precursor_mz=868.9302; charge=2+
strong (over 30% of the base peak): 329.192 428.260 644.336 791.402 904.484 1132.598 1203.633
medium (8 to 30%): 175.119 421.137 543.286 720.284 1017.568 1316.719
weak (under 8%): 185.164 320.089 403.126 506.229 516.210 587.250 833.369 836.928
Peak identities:
175.119 → y1
329.192 → y3
428.260 → y4
543.286 → y5
644.336 → y6
791.402 → y7
904.484 → y8
1017.568 → y9
1132.598 → y10
1203.633 → y11
1316.719 → y12
421.137 → b4
720.284 → b7
833.369 → b8
403.126 → b4-H2O
516.210 → b5-H2O
587.250 → b6-H2O
836.928 → parent-CH4SO++
320.089 → int N[+0.9840]GM[+15.9949]
Candidate: TN[+0.9840]GM[+15.9949]LADLIFTDVPGR [0.95]
PTMs: deamidation on N2 and oxidation on M4
Elemental formula: C75H121N19O26S
Calculated monoisotopic mass: 1735.8451 Da
Backbone bonds with an ion: 11 of 15
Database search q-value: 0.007
Neutral mass: 1735.846 Da
Residues the ladder does not order: T1-M4, P14-G15

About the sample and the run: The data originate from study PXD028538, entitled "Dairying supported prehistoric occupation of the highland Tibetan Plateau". The sample: extract: SP3 protein extraction, tryptic peptides. Protease for the digest: trypsin. MS/MS acquired on Q Exactive.